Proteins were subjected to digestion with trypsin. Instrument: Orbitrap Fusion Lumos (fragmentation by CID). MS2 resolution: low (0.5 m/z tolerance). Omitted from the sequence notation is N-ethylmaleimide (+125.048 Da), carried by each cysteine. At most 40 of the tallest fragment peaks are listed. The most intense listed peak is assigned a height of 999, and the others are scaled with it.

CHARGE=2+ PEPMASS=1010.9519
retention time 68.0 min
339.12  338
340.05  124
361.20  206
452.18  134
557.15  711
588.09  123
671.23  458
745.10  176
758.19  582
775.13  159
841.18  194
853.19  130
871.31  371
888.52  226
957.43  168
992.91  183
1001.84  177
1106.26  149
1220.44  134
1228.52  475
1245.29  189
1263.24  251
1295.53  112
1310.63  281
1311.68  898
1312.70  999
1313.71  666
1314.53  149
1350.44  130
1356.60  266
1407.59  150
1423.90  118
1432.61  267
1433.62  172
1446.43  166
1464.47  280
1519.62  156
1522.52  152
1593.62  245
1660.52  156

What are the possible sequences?
EDAGEYQCEISNPVSVR
Probability: 0.99

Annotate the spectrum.
m/z 361.20: y3
m/z 557.15: y5
m/z 671.23: y6
m/z 758.19: y7
m/z 871.31: y8
m/z 1228.52: y10
m/z 1356.60: y11
m/z 1519.62: y12
m/z 1263.24: b10
m/z 1350.44: b11
m/z 1464.47: b12
m/z 1660.52: b14
m/z 775.13: b7-H2O
m/z 1245.29: b10-H2O
m/z 1446.43: b12-H2O
m/z 853.19: y14 2+ or y8-H2O
m/z 1001.84: parent-H2O 2+

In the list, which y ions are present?
y3, y5, y6, y7, y8, y10, y11 and y12.

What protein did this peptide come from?
Cell adhesion molecule CEACAM1 (Ceacam1, P31809), residues 387 to 403.

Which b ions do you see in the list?
b10, b11, b12 and b14.